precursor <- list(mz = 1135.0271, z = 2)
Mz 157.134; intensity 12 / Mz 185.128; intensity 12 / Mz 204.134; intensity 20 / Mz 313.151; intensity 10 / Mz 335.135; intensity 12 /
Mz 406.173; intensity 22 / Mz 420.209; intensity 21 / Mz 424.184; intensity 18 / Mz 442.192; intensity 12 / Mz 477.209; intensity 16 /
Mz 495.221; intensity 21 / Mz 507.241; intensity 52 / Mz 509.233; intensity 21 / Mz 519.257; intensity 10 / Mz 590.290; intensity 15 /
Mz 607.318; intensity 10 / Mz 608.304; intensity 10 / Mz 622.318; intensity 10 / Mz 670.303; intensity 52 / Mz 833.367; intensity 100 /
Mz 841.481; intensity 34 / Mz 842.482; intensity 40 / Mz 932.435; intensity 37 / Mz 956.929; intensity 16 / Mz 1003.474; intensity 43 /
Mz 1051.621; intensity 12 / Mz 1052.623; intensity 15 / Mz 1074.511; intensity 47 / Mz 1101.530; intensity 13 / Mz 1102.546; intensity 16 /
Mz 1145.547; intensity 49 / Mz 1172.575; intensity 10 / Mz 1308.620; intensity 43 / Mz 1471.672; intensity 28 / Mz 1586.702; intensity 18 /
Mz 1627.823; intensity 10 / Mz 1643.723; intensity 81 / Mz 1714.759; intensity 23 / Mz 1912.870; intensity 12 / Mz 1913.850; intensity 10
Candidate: LNGPTAEDYYAAAVYYSSEGK
How sure: confident, 99%
PTMs: none; Precursor mass error: +7.7 ppm; Backbone bonds with an ion: 12 of 20; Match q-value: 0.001; Precursor neutral mass: 2268.040 Da; Residues the ladder does not order: L1-E7, S18-E19, G20-K21
Peak identities:
Mz 157.134; intensity 12; ion ? / Mz 185.128; intensity 12; ion ? / Mz 204.134; intensity 20; ion y2 / Mz 313.151; intensity 10; ion ? / Mz 335.135; intensity 12; ion ? /
Mz 406.173; intensity 22; ion ? / Mz 420.209; intensity 21; ion y4 / Mz 424.184; intensity 18; ion ? / Mz 442.192; intensity 12; ion ? / Mz 477.209; intensity 16; ion ? /
Mz 495.221; intensity 21; ion ? / Mz 507.241; intensity 52; ion y5 / Mz 509.233; intensity 21; ion ? / Mz 519.257; intensity 10; ion ? / Mz 590.290; intensity 15; ion ? /
Mz 607.318; intensity 10; ion ? / Mz 608.304; intensity 10; ion ? / Mz 622.318; intensity 10; ion ? / Mz 670.303; intensity 52; ion y6 / Mz 833.367; intensity 100; ion y7 /
Mz 841.481; intensity 34; ion ? / Mz 842.482; intensity 40; ion ? / Mz 932.435; intensity 37; ion y8 / Mz 956.929; intensity 16; ion ? / Mz 1003.474; intensity 43; ion y9 /
Mz 1051.621; intensity 12; ion ? / Mz 1052.623; intensity 15; ion ? / Mz 1074.511; intensity 47; ion y10 / Mz 1101.530; intensity 13; ion ? / Mz 1102.546; intensity 16; ion ? /
Mz 1145.547; intensity 49; ion y11 / Mz 1172.575; intensity 10; ion ? / Mz 1308.620; intensity 43; ion y12 / Mz 1471.672; intensity 28; ion y13 / Mz 1586.702; intensity 18; ion y14 /
Mz 1627.823; intensity 10; ion ? / Mz 1643.723; intensity 81; ion ? / Mz 1714.759; intensity 23; ion ? / Mz 1912.870; intensity 12; ion ? / Mz 1913.850; intensity 10; ion ?

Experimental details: In terms of species, the sample is from Maribacter sp. MAR_2009_72. Sample details: strain: MAR_2009_72 (DSM 29384); material: cells; medium: HaHa_100V with 0.3 g/L casamino acids; treatment: galactose; dose: 2 g/L; time: harvest at OD600 0.25. The proteins had been digested by trypsin. Spectra from Q Exactive HF, fragmentation method HCD.